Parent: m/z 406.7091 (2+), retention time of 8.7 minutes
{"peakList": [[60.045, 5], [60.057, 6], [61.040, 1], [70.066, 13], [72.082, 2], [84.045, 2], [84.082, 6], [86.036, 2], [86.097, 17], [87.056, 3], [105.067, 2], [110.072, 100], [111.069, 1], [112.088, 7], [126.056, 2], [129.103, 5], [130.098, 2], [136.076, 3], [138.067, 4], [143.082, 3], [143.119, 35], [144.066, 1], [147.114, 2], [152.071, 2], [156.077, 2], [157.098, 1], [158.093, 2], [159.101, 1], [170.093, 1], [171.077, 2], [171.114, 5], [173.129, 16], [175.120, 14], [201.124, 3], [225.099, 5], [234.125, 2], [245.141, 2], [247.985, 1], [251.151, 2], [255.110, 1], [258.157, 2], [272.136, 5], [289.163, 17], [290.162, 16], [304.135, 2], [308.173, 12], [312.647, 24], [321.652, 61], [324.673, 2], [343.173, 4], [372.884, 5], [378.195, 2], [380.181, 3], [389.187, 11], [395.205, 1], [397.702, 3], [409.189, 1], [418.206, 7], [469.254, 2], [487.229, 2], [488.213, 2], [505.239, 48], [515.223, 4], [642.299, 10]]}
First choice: GLHSENR (99%)
Error: +12.3 ppm; Cleavages seen: 6 of 6; Source protein: Mitotic interactor and substrate of PLK1 (MISP, Q8IVT2); Residues: 81-87; Species: Homo sapiens; Observed mass: 811.404 Da
Peak labels: {"175.120": "y1+", "289.163": "y2+", "418.206": "y3+", "505.239": "y4+", "642.299": "y5+", "321.652": "y5++", "378.195": "y6++", "171.114": "b2+", "308.173": "b3+", "395.205": "b4+", "158.093": "y1-NH3+", "272.136": "y2-NH3+", "487.229": "y4-H2O+", "488.213": "y4-NH3+", "312.647": "y5-H2O++", "290.162": "b3-H2O+", "143.119": "a2+", "397.702": "p-H2O++", "225.099": "int. HS", "251.151": "int. LH", "60.045": "immonium S", "84.045": "immonium E-H2O", "86.097": "immonium L/I", "87.056": "immonium N", "110.072": "immonium H", "112.088": "immonium R-NH3"}

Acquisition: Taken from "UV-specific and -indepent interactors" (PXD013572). The biological source of the sample is Homo sapiens. The study defines how the transcription-coupled repair complex (CSB, CSA, UVSSA, TFIIH) assembles on DNA damage-stalled RNA polymerase II, using isogenic knockout U2OS cells. Label-free mass spectrometry of chromatin pull-downs identified UV-specific and UV-independent interactors of UVSSA, comparing UV-irradiated with mock-treated cells in four biological replicates. The runs here are all from UV-irradiated cells. The sample: strain: U2OS Flp-In/T-REx; material: cells, chromatin-enriched fraction; treatment: UV-C irradiation; dose: 20 J/m2; time: 1 h after UV; medium: DMEM with 10% fetal bovine serum. Protease used: trypsin. MS instrument: Q Exactive | fragmentation: HCD.